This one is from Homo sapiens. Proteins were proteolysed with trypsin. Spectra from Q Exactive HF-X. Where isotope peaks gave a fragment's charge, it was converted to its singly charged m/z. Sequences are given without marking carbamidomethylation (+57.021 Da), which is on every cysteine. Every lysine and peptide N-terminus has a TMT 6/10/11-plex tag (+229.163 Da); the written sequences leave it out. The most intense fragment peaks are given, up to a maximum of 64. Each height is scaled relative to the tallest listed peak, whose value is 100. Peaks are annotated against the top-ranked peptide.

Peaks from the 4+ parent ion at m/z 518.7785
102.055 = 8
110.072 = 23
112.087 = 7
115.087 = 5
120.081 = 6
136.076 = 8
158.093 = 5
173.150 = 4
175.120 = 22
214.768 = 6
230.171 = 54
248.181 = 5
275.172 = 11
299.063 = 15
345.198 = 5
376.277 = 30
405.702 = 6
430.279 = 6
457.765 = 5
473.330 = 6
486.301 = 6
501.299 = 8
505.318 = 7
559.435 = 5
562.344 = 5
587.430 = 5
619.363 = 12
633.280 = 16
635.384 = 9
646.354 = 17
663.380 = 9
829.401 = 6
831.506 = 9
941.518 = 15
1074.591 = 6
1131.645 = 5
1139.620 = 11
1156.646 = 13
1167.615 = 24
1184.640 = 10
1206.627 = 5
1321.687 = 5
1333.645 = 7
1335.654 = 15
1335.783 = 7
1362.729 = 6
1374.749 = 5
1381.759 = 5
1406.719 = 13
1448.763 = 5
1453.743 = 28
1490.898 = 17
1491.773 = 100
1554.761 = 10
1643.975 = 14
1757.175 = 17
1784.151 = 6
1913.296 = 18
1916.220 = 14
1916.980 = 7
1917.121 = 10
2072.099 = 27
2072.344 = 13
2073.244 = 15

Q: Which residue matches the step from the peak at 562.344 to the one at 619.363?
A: The two peaks differ by 57.019; this matches glycine (G), residue mass 57.021.

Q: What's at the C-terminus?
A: Lysine, written K.

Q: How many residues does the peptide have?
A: The peptide is 15 residues long.

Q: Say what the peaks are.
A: 376.28: y1+ | 505.32: y2+ | 562.34: y3+ | 619.36: y4+ | 345.20: b1+ | 501.30: b2+ | 1184.64: b8+ | 1453.74: b11+ | 941.52: b6-NH3+ | 1167.62: b8-NH3+ | 1321.69: b10-NH3+ | 1156.65: a8+ | 2072.10: p+ | 102.06: immonium E | 112.09: immonium R-NH3 | 120.08: immonium F | 230.17: tag ion

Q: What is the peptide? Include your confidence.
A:
1) DRGPFRPEPGDGGEK	99%

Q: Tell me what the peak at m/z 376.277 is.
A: m/z 376.277, ion y1+, the last residue (K), charge 1+.

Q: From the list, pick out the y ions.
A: y1, y2, y3 and y4.

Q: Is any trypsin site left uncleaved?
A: Missed after R2; count 1.